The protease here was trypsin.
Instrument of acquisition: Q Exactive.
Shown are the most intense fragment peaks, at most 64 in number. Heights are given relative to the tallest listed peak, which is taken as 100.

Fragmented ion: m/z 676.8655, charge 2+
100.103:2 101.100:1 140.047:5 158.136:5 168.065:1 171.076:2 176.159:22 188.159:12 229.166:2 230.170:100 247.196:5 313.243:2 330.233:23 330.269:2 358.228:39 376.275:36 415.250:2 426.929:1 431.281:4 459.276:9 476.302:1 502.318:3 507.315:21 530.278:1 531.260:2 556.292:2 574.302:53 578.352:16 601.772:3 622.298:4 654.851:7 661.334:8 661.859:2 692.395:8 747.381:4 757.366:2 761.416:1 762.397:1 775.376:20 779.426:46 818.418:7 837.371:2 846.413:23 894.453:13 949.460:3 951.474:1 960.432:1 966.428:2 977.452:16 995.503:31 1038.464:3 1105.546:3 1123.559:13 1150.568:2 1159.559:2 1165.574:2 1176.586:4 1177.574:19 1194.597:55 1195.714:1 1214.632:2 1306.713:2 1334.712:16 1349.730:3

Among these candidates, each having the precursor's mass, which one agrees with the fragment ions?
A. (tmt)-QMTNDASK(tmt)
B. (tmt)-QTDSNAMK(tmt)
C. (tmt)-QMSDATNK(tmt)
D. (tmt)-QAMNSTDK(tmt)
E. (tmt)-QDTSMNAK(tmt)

It's B: (tmt)-QTDSNAMK(tmt). The b and y ions that match come to 4 for A, 14 for B, 4 for C, 4 for D and 8 for E.

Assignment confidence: near certain
Fragment ions:
| m/z | ion |
|---|---|
| 230.17 | whole tag |
| 330.23 | a1 |
| 358.23 | b1 |
| 376.28 | y1 |
| 431.28 | a2 |
| 459.28 | b2 |
| 507.32 | y2 |
| 556.29 | b3-H2O |
| 574.30 | b3 |
| 578.35 | y3 |
| 661.33 | b4 |
| 692.40 | y4 |
| 747.38 | a5 |
| 757.37 | b5-H2O |
| 761.42 | y5-H2O |
| 762.40 | y5-NH3 |
| 775.38 | b5 |
| 779.43 | y5 |
| 818.42 | a6 |
| 846.41 | b6 |
| 894.45 | y6 |
| 949.46 | a7 |
| 960.43 | b7-NH3 |
| 977.45 | b7 |
| 995.50 | y7 |